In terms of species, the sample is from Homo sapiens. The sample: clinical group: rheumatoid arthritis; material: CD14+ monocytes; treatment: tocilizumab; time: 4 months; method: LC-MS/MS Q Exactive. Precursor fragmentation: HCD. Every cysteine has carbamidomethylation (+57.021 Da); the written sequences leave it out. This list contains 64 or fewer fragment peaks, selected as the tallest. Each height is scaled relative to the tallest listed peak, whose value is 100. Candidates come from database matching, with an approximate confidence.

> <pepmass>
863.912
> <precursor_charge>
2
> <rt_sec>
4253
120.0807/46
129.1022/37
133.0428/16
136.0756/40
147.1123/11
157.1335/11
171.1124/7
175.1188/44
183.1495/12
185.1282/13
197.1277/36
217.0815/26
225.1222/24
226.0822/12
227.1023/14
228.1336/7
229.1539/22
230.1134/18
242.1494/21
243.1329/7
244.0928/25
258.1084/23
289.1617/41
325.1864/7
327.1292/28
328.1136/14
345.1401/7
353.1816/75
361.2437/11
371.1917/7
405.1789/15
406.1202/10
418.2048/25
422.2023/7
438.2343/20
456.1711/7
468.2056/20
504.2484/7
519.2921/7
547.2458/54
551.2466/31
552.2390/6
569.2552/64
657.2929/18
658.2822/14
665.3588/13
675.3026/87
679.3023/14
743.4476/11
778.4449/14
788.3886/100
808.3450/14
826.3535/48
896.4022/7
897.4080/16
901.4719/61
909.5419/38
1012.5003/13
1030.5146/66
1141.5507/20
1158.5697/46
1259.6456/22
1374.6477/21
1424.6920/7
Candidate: [Gln->pyro-Glu]-QLQDTQELLQEENR (99%)
Mods: cyclisation to pyroglutamate on the N-terminus
Elemental formula: C71H115N21O29
Organism: Homo sapiens
Stretches of unproven order: Q1-L2
Peaks accounted for:
| m/z | ion |
|---|---|
| 175.1188 | y1 |
| 197.1277 | a2 |
| 217.0815 | internal DT |
| 225.1222 | b2 |
| 230.1134 | internal TQ |
| 242.1494 | internal LQ |
| 243.1329 | internal EL |
| 244.0928 | internal QD |
| 258.1084 | internal QE |
| 289.1617 | y2 |
| 325.1864 | a3 |
| 327.1292 | internal QDT-H2O |
| 345.1401 | internal QDT |
| 353.1816 | b3 |
| 371.1917 | internal QEL |
| 418.2048 | y3 |
| 468.2056 | b4 |
| 547.2458 | y4 |
| 551.2466 | b5-H2O |
| 569.2552 | b5 |
| 657.2929 | y5-H2O |
| 658.2822 | y5-NH3 |
| 675.3026 | y5 |
| 679.3023 | b6-H2O |
| 788.3886 | y6 |
| 808.3450 | b7-H2O |
| 826.3535 | b7 |
| 901.4719 | y7 |
| 1012.5003 | y8-H2O |
| 1030.5146 | y8 |
| 1141.5507 | y9-NH3 |
| 1158.5697 | y9 |
| 1374.6477 | y11 |